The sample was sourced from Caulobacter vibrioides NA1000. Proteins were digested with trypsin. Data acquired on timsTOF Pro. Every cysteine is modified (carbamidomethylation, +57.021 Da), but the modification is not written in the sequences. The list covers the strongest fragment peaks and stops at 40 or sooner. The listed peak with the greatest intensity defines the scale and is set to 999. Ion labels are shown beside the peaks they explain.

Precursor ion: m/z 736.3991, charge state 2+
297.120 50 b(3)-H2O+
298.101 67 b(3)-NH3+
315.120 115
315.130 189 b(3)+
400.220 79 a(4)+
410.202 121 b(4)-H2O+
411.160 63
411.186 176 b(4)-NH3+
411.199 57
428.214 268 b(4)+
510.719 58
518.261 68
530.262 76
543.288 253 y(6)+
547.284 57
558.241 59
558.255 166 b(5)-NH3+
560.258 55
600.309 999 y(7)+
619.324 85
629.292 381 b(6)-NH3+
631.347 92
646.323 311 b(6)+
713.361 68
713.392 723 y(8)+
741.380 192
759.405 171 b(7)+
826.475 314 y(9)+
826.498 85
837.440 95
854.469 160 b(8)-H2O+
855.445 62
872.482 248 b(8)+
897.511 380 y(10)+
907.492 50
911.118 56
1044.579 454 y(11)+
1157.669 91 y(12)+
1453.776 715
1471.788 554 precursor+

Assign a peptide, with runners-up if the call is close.
1. QGEIFALLGPNGAGK [99%]

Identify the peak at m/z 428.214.
m/z 428.214 corresponds to b(4)+, i.e. the first 4 residues (QGEI), charge 1+.

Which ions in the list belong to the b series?
b3, b4, b6, b7 and b8.

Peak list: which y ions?
y6, y7, y8, y9, y10, y11 and y12.

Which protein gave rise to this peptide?
ABC transporter ATP-binding protein (CCNA_03483, A0A0H3CCD9), residues 36 to 50.